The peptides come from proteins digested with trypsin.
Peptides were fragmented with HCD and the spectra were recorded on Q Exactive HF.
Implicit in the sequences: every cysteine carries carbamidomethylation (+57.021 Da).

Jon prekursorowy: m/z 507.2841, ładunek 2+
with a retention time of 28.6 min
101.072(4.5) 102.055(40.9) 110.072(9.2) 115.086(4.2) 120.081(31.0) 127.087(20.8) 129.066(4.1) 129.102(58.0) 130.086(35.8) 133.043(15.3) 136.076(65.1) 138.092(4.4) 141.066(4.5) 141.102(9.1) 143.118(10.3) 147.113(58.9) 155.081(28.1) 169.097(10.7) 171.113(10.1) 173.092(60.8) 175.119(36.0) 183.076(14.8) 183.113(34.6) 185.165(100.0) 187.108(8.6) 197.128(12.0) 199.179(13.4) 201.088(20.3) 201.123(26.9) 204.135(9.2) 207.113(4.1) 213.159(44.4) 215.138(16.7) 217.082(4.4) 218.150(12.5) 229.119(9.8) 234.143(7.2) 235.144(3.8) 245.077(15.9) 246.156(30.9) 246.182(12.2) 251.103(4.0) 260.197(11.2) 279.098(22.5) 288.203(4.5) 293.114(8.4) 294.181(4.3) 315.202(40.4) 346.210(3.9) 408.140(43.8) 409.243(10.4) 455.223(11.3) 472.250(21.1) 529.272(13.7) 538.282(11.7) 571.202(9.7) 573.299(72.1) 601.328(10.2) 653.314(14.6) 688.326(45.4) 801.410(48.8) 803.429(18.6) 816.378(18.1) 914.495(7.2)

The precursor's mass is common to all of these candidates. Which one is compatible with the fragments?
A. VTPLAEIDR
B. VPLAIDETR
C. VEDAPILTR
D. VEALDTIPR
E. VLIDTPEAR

Selected: E, VLIDTPEAR. Matched b and y ions stand at 3 for A, 3 for B, 3 for C, 4 for D and 8 for E.

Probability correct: 0.99
Ion assignments: {"102.055": "immonium E", "175.119": "y1", "185.165": "a2", "213.159": "b2", "246.156": "y2", "455.223": "y4-NH3", "472.250": "y4", "573.299": "y5", "688.326": "y6", "801.410": "y7", "914.495": "y8"}